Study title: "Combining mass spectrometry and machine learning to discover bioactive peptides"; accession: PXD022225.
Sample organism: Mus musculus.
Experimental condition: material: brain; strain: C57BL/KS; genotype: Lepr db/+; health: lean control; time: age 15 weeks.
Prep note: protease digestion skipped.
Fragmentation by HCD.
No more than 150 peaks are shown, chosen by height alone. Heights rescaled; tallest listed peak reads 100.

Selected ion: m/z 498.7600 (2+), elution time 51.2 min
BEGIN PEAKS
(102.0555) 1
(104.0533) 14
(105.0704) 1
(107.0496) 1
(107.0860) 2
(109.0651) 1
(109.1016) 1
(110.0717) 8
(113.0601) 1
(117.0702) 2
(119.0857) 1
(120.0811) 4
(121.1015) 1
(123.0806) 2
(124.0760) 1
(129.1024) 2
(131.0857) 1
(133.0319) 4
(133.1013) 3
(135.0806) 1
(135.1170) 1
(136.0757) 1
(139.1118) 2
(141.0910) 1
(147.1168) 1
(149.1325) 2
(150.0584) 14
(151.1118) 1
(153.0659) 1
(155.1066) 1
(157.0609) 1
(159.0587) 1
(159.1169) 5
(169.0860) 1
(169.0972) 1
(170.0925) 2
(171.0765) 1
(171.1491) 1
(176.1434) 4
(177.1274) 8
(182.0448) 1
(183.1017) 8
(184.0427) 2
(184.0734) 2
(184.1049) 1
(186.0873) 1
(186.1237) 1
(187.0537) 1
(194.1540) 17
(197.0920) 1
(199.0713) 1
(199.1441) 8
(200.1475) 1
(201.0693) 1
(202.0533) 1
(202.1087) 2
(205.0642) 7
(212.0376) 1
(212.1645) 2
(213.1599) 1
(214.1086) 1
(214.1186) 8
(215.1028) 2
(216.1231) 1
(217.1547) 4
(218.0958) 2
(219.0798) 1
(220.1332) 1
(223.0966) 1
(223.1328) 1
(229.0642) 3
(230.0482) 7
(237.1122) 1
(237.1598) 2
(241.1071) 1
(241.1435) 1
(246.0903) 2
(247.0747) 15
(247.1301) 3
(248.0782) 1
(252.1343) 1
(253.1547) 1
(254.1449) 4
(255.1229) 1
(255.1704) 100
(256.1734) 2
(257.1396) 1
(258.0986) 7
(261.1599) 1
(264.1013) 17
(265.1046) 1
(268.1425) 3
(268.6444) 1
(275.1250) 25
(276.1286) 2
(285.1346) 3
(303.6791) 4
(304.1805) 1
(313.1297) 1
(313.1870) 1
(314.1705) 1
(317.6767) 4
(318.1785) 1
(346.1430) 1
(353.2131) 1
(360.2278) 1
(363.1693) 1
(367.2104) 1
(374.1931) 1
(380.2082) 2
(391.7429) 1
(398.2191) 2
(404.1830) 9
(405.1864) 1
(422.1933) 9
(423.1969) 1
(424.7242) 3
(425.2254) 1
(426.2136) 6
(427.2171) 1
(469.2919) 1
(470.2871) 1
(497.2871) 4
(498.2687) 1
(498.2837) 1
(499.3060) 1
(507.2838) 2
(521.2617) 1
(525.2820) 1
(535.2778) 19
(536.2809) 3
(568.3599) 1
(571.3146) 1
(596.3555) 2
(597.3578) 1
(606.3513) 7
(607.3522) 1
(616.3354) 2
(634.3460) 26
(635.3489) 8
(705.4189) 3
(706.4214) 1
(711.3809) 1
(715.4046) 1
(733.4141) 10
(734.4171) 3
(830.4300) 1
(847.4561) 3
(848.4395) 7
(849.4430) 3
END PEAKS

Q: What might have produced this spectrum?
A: HHFLVVNM [almost certain]

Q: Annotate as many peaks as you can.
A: 634.3460 b5, 275.1250 b2, 535.2778 b4, 264.1013 y2, 247.0747 y2-NH3, 104.0533 immonium M, 150.0584 y1, 733.4141 b6, 404.1830 b3-H2O, 422.1933 b3, 110.0717 immonium H, 635.3489 b5 isotope, 606.3513 a5, 497.2871 int(HFLV), 317.6767 b5++, 120.0811 immonium F, 734.4171 b6 isotope, 268.1425 b4++, 705.4189 a6, 536.2809 b4 isotope, 847.4561 b7, 247.1301 a2, 398.2191 int(HFL), 507.2838 a4, 276.1286 b2 isotope, 616.3354 b5-H2O, 246.0903 y2-H2O, 363.1693 y3, 367.2104 b6++, 346.1430 y3-NH3, 265.1046 y2 isotope, 715.4046 b6-H2O, 268.6444 b4++ isotope, 423.1969 b3 isotope, 318.1785 b5++ isotope, 706.4214 a6 isotope, 607.3522 a5 isotope, 248.0782 y2-NH3 isotope, 360.2278 int(FLV), 405.1864 b3-H2O isotope, 313.1870 int(VVN), 830.4300 b7-NH3

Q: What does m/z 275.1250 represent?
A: The ion observed at m/z 275.1250 is b2. It represents the first 2 residues (HH), charge 1+.